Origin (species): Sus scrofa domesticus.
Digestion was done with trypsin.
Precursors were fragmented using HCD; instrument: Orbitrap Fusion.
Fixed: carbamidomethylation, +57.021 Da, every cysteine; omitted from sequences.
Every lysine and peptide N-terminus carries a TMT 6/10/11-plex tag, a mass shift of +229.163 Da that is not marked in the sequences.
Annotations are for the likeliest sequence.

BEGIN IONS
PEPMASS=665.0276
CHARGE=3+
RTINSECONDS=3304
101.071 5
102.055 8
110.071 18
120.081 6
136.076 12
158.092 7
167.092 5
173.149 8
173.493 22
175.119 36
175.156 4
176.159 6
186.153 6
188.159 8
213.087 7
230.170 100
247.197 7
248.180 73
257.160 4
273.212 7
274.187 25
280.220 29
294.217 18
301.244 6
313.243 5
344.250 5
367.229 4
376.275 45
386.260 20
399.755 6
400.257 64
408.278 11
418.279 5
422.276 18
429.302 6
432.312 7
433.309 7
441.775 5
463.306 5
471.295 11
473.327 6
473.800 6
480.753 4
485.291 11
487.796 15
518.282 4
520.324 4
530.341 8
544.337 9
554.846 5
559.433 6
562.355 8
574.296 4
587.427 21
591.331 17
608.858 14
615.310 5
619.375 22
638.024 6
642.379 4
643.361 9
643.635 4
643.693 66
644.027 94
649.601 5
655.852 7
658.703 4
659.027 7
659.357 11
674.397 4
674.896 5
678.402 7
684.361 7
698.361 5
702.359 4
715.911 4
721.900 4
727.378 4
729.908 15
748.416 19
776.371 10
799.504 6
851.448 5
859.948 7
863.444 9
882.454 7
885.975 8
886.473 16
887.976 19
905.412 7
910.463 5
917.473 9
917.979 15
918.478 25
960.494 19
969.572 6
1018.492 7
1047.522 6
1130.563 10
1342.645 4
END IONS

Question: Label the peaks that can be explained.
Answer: 376.275 -> y(1)+ +K | 562.355 -> y(2)+ +W | 619.375 -> y(3)+ +G | 748.416 -> y(4)+ +E | 863.444 -> y(5)+ +D | 960.494 -> y(6)+ +P | 480.753 -> y(6)++ | 1047.522 -> y(7)+ +S | 587.427 -> b(1)+ +K | 294.217 -> b(1)++ | 799.504 -> b(3)+ +PD | 400.257 -> b(3)++ | 1130.563 -> y(8)-CH4SO+ | 1342.645 -> y(10)-CH4SO+ | 969.572 -> b(5)-CH4SO+ | 559.433 -> a(1)+ | 643.693 -> parent-CH4SO+++ | 659.027 -> parent-H2O+++ | 659.357 -> parent-NH3+++ | 102.055 -> immonium E | 230.170 -> tag ion | 644.027 -> parent-CH4SO+++ iso1

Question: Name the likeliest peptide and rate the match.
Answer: KPDM[+15.9949]SPDEGWK (0.99)

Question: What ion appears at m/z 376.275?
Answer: m/z 376.275 corresponds to y(1)+, i.e. the last residue (K), charge 1+.

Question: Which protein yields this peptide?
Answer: Titin (A0A480SN35), residues 13314 to 13324 (shared; other genes: 19).

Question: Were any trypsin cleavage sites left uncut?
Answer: No, none.